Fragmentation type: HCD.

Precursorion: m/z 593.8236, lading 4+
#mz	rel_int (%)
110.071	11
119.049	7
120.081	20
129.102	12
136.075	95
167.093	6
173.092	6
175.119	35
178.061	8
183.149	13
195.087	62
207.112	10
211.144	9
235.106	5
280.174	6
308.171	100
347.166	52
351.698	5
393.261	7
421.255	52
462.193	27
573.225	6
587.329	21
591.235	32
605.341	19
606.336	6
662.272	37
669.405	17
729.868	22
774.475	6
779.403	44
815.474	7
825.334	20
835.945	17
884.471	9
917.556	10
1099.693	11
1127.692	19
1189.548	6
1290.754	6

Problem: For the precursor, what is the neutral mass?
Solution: The expression (m/z − 1.00728) × 4 evaluates to 2371.265 Da.

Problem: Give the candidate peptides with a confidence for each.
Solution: GHILPSPLVLRPGPIYAEDGDR (99%)

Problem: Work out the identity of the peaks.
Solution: 110.071 [imm(H)]; 136.075 [imm(Y)]; 167.093 [a2]; 175.119 [y1]; 183.149 [int(LP-CO)]; 195.087 [b2]; 207.112 [int(YA-CO)]; 211.144 [int(LP)]; 235.106 [int(YA)]; 280.174 [a3]; 308.171 [b3]; 347.166 [y3]; 351.698 [b7++]; 393.261 [a4]; 421.255 [b4]; 462.193 [y4]; 573.225 [y5-H2O]; 587.329 [b6-H2O]; 591.235 [y5]; 605.341 [b6]; 662.272 [y6]; 669.405 [b13++]; 729.868 [y13++]; 774.475 [b15++]; 779.403 [y14++]; 815.474 [b8]; 825.334 [y7]; 835.945 [y15++]; 884.471 [y16++]; 1189.548 [y11]

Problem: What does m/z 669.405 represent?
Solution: The ion at m/z 669.405 is b13++, corresponding to the first 13 residues (GHILPSPLVLRPG), charge 2+.

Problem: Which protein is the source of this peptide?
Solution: Cadherin-related family member 5 (CDHR5, Q9HBB8), residues 260 to 281.